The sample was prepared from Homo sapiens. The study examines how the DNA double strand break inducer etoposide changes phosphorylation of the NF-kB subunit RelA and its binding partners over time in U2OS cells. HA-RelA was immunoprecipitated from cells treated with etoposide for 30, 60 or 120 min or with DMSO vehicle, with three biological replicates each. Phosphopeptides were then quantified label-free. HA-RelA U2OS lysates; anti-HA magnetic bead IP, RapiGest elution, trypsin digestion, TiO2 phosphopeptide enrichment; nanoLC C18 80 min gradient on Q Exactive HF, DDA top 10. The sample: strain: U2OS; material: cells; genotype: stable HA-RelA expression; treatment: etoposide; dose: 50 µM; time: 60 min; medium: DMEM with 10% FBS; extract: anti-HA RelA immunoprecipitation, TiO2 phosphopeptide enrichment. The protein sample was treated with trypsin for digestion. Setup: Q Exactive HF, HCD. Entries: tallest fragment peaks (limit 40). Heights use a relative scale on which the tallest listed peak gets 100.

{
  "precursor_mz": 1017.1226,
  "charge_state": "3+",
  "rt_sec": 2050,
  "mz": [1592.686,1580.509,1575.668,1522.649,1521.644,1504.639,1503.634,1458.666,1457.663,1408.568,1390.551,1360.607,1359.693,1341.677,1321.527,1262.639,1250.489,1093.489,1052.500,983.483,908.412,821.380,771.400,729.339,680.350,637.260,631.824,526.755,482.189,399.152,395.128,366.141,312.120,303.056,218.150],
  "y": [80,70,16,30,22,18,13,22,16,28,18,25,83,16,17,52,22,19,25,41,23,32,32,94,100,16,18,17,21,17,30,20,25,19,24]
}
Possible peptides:
1) [Gln->pyro-Glu]-QEASTGQSPEDHASLAPPLS[Phospho]PDHSSLEAK [0.90]
Modifications: cyclisation to pyroglutamate on the N-terminus and phosphorylation on S20
Matched intensity: 80%
Cleavages seen: 11 of 28
Protein: Nestin (NES, P48681)
Measured neutral mass: 3048.346 Da
Order not shown by the fragments: Q1-A3, T5-H12, P18-S20, P21-D22, H23-E27, A28-K29
Marked peaks: 680.350 is y13-H3PO4++ | 729.339 is y13++ | 1359.693 is y13-H3PO4 | 1592.686 is b16 | 1262.639 is y12-H3PO4 | 983.483 is y9 | 771.400 is y7 | 1522.649 is b15 isotope | 1408.568 is b14 | 1360.607 is y12 | 1052.500 is y10-H3PO4 | 312.120 is b3 | 218.150 is y2 | 1458.666 is y13 isotope | 1521.644 is b15 | 1250.489 is b12 | 482.189 is b5-H2O | 631.824 is y12-H3PO4++ | 1390.551 is b14-H2O | 1504.639 is b15-H2O isotope | 1321.527 is b13 | 399.152 is b4 | 526.755 is y10-H3PO4++ | 1575.668 is b16-NH3 | 1457.663 is y13 | 637.260 is internal PEDHAS | 1503.634 is b15-H2O